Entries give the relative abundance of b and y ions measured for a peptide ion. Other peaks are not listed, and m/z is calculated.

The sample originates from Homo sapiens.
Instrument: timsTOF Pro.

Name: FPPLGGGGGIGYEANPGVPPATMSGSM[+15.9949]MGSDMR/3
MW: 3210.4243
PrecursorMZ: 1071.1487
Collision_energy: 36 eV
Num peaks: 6
696.280 50 y6
786.320 100 y15^2
912.891 28 y18^2
1073.542 52 b12
1202.584 27 b13
1387.664 24 b15

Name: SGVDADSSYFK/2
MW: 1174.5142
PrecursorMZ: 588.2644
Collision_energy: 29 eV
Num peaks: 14
244.129 100 b3
294.181 48 y2
359.156 57 b4
430.193 23 b5
457.245 42 y3
544.277 41 y4
545.220 32 b6
631.309 55 y5
746.336 63 y6
817.373 69 y7
882.348 9 b9
932.400 69 y8
1031.468 27 y9
1088.490 17 y10

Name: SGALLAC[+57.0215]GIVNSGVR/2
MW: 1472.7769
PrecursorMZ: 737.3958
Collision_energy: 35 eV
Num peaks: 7
216.098 84 b3
274.187 92 y2
329.182 96 b4
673.334 74 b7
801.458 32 y8
1145.609 100 y11
1258.694 15 y12

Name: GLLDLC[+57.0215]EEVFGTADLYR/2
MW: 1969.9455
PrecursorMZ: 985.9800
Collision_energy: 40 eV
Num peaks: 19
284.197 15 b3
338.182 39 y2
399.224 100 b4
451.266 49 y3
512.308 47 b5
566.293 24 y4
637.330 59 y5
672.339 44 b6
738.378 63 y6
795.400 68 y7
801.381 26 b7
930.424 7 b8
942.468 26 y8
1029.492 29 b9
1041.536 45 y9
1170.579 36 y10
1176.561 27 b10
1233.582 26 b11
1459.652 44 y12

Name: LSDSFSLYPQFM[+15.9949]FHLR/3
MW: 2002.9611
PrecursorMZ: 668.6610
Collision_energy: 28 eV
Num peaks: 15
360.187 59 y5^2
546.276 56 y8^2
550.251 38 b5
572.330 51 y4
627.808 21 y9^2
637.283 28 b6
719.366 4 y5
727.866 58 y11^2
844.916 40 y13^2
866.434 31 y6
902.430 100 y14^2
913.430 23 b8
945.946 34 y15^2
994.493 36 y7
1091.546 19 y8

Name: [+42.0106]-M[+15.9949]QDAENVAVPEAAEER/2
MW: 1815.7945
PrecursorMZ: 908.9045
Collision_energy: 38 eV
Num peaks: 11
433.139 48 b3
504.176 41 b4
575.278 43 y5
633.218 32 b5
747.261 46 b6
801.374 100 y7
846.330 44 b7
900.442 32 y8
917.367 23 b8
971.479 20 y9
1016.435 38 b9

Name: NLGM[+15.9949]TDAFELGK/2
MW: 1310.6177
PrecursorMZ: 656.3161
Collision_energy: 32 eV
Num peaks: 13
204.134 73 y2
285.156 40 b3
432.191 25 b4
446.261 15 y4
533.239 81 b5
593.329 31 y5
664.366 51 y6
779.393 59 y7
880.441 100 y8
995.414 15 b9
1027.476 49 y9
1084.498 65 y10
1108.498 25 b10

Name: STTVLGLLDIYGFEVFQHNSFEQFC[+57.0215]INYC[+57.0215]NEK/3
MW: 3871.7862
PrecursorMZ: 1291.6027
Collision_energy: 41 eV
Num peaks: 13
290.135 100 b3
389.203 83 b4
502.287 62 b5
550.229 57 y4
559.309 77 b6
672.393 83 b7
785.477 49 b8
869.864 57 y13^2
1013.588 87 b10
1176.651 59 b11
1233.672 36 b12
1247.518 29 y9
1430.610 60 y22^2

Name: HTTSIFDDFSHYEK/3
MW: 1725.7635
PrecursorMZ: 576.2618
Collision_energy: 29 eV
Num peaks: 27
239.114 26 b2
276.155 45 y2
332.158 56 y5^2
340.162 37 b3
344.177 4 b6^2
405.693 62 y6^2
427.194 49 b4
439.219 100 y3
459.204 44 b8^2
463.206 47 y7^2
520.720 42 y8^2
540.278 97 b5
576.254 79 b10^2
576.278 56 y4
594.254 36 y9^2
663.310 82 y5
687.346 43 b6
726.315 50 b12^2
744.836 95 y12^2
790.836 44 b13^2
795.360 37 y13^2
802.373 37 b7
810.378 46 y6
917.400 50 b8
925.405 96 y7
1040.432 13 y8
1187.500 29 y9

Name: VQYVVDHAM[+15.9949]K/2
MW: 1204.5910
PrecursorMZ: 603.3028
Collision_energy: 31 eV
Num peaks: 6
294.148 100 y2
391.198 66 b3
617.271 30 y5
716.340 64 y6
815.408 40 y7
978.471 43 y8

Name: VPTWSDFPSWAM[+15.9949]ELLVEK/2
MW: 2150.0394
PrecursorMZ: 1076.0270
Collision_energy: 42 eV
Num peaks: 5
375.224 57 y3
571.287 100 b5
601.392 61 y5
833.383 56 b7
948.507 90 y8